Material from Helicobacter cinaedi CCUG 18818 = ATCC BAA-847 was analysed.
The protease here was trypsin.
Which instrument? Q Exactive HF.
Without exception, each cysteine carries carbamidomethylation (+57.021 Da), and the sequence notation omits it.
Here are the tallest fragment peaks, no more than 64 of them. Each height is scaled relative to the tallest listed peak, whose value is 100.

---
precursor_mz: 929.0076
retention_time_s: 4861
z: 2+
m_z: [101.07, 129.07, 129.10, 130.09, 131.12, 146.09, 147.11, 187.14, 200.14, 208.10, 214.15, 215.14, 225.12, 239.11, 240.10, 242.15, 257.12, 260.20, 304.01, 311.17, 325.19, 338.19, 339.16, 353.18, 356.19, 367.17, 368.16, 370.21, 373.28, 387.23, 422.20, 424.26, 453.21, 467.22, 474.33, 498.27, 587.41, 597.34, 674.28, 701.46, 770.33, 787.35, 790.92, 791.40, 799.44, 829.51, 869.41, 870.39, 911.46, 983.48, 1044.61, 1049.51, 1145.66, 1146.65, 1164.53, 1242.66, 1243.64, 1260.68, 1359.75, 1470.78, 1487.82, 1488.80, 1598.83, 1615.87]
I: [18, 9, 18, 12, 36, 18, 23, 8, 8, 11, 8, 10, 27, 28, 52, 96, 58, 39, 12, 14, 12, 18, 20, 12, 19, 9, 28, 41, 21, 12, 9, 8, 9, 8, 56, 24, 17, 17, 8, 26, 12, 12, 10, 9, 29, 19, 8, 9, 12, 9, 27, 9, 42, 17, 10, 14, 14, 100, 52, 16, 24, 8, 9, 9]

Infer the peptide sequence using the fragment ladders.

The uncharged mass of the precursor at m/z 929.0076 (2+) is 1856.001 Da.

For the y series, read from the C-terminus and start from water plus a proton (19.018):
y1 147.11: +128.09 = K
y2 260.20: +113.09 = L/I
y3 373.28: +113.08 = L/I
y4 474.33: +101.05 = T
y5 587.41: +113.08 = L/I
y6 701.46: +114.05 = N
y7 829.51: +128.05 = Q
y9 1044.61: +215.10 = maybe N + T, or Q + S; order not shown
y10 1145.66: +101.05 = T
y11 1260.68: +115.02 = D
y12 1359.75: +99.07 = V
y13 1487.82: +128.07 = Q
y14 1615.87: +128.05 = Q
Spacing between the final y ion and MH+: 241.14 = maybe L/I + Q; order not shown

The b ions, taken from the N-terminus, build up from a proton (1.007):
b2 242.15: +241.14 = maybe L/I + Q; order not shown
b3 370.21: +128.06 = Q
b4 498.27: +128.06 = Q
b5 597.34: +99.07 = V

Partial sequence: [gap 241.14]QQVDT[gap 215.10]QNLTLLK. L is written for L/I.

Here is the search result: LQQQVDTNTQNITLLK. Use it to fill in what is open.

LQ weighs 241.143, for the gap of 241.14.
NT weighs 215.091, for the gap of 215.10.
Whole peptide: calculated 1856.000 Da, measured 1856.001.

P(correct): 99%
Assignments: y11 at 1260.68, b2 at 242.15, internal-QQ at 257.12, y4 at 474.33, y12 at 1359.75, y10 at 1145.66, b3 at 370.21, y2 at 260.20, y14-H2O++ at 799.44, b2-NH3 at 225.12, y9 at 1044.61, y6 at 701.46, b4 at 498.27, y13 at 1487.82, y1 at 147.11, y3 at 373.28, y7 at 829.51, internal-QQV at 356.19, immonium Q at 101.07, y1-H2O at 129.10, y5 at 587.41, b5 at 597.34, y13-NH3 at 1470.78, y11-H2O at 1242.66, y11-NH3 at 1243.64, y1-NH3 at 130.09, b3-NH3 at 353.18, internal-IT at 215.14, y14 at 1615.87, y14-NH3 at 1598.83, internal-IT-CO at 187.14, a2 at 214.15